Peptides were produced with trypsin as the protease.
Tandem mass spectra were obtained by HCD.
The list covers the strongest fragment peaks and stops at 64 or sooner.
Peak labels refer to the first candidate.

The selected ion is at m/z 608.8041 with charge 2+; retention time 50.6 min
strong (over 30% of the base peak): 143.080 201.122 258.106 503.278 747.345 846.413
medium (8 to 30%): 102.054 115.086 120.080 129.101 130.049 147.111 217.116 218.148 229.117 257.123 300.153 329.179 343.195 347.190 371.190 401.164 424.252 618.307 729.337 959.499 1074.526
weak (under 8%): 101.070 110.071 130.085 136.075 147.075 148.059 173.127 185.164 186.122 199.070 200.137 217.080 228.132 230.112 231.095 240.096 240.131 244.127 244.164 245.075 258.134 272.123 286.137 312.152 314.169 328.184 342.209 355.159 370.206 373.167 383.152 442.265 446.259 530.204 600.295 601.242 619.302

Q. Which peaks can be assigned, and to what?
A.
imm(E): 102.054
a2: 115.086
y1-H2O: 129.101
y1-NH3: 130.085
b2: 143.080
y1: 147.111
y2-H2O: 200.137
y2-NH3: 201.122
int. ED-CO: 217.080
y2: 218.148
int. N(+0.98)L: 229.117
a3: 230.112
b3-H2O: 240.096
int. ED: 245.075
b3: 258.106
int. DGV: 272.123
int. GVE: 286.137
int. AN(+0.98)L: 300.153
int. N(+0.98)LV: 328.184
y3-H2O: 329.179
a4: 343.195
y3: 347.190
b4: 371.190
int. VEDG: 401.164
y4: 446.259
y5: 503.278
parent-NH3^2: 600.295
y6: 618.307
y7-H2O: 729.337
y7: 747.345
y8: 846.413
y9: 959.499
y10: 1074.526

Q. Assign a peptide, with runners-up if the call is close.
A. AAN(+0.98)LVEDGVEAK, probability 99%